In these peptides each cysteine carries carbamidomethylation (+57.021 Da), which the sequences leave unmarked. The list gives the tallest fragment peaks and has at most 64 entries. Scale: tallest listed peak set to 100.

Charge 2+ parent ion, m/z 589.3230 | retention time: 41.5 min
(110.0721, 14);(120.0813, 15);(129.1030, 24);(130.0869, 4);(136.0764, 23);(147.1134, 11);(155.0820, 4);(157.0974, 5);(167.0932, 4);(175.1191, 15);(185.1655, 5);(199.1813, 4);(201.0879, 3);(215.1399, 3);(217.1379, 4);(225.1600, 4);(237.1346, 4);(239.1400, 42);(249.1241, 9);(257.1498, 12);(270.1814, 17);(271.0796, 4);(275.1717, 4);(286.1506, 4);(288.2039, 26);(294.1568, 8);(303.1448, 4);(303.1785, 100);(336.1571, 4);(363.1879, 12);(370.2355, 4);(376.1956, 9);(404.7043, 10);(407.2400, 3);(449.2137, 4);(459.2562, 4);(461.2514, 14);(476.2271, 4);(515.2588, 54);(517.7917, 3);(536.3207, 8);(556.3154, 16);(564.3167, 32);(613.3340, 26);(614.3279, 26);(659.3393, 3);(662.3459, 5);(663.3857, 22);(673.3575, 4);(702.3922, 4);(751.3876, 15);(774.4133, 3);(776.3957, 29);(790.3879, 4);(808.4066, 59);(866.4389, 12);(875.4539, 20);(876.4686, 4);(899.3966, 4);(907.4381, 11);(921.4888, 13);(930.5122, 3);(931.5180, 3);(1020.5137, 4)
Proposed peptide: [Acetyl]-TLIGHVPDQR, very strong
Modified residues: acetylation on the N-terminus | Formula: C51H84N16O16 | Calculated monoisotopic mass: 1176.6251 Da | Mass error: +5.4 ppm | Matched intensity: 60% | From protein: Phosphoenolpyruvate carboxykinase [GTP], mitochondrial (PCK2, Q16822) | Location: 235-244 | Measured neutral mass: 1176.631 Da | Stretches of unproven order: P7-D8
Fragment matches: y(2) 303.1785, y(7) 808.4066, y(4) 515.2588, b(2)-H2O 239.1400, b(5) 564.3167, y(5) 614.3279, b(6) 663.3857, b(8) 875.4539, y(1) 175.1191, y(6) 751.3876, imm H 110.0721, y(8) 2+ 461.2514, y(8) 921.4888, b(2) 257.1498, y(7) 2+ 404.7043, y(6) 2+ 376.1956, a(5) 536.3207, internal GHV 294.1568, b(3) 370.2355, internal HVPD 449.2137, internal HV 237.1346, y(2)-NH3 286.1506, y(7)-H2O 790.3879, internal IGHV 407.2400, y(9) 2+ 517.7917

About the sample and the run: The sample was sourced from Homo sapiens. For digestion, trypsin was used. How were the ions fragmented? By HCD.